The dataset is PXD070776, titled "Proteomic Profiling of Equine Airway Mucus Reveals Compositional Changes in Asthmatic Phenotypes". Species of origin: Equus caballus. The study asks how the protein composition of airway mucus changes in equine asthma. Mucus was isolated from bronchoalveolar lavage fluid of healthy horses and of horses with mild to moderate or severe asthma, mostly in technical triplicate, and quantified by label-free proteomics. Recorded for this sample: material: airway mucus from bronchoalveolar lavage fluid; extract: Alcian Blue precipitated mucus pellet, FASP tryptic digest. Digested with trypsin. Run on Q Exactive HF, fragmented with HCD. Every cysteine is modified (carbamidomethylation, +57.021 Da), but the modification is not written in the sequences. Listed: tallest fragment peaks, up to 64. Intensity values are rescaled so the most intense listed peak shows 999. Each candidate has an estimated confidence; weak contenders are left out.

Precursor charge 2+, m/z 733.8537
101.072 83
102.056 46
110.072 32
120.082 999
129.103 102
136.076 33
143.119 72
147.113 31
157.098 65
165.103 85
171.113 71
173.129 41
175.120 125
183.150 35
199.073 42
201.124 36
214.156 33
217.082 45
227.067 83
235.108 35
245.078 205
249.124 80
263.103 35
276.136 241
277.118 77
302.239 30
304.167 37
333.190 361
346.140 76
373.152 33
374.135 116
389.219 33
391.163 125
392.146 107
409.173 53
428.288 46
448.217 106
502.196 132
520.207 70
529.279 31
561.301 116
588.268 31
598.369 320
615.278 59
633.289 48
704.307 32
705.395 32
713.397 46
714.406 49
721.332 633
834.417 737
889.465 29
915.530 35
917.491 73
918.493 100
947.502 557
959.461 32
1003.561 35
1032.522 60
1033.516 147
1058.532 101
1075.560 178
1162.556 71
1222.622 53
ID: EDFQLLCLDGTR - 0.99
Formula: C62H99N17O22S | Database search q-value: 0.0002 | From protein: Transferrin (TF, F6PKE1)
Interpreted peaks:
mz,ion
101.072,imm(Q)
102.056,a1
120.082,imm(F)
175.120,y1
217.082,a2
227.067,b2-H2O
235.108,int. DF-CO
245.078,b2
263.103,int. DF
276.136,int. FQ
333.190,y3
374.135,b3-H2O
389.219,int. FQL
391.163,int. DFQ
392.146,b3
448.217,y4
502.196,b4-H2O
520.207,b4
529.279,y9-H2O++
561.301,y5
615.278,b5-H2O
633.289,b5
704.307,y6-NH3
721.332,y6
834.417,y7
947.502,y8
1058.532,y9-NH3
1075.560,y9
1222.622,y10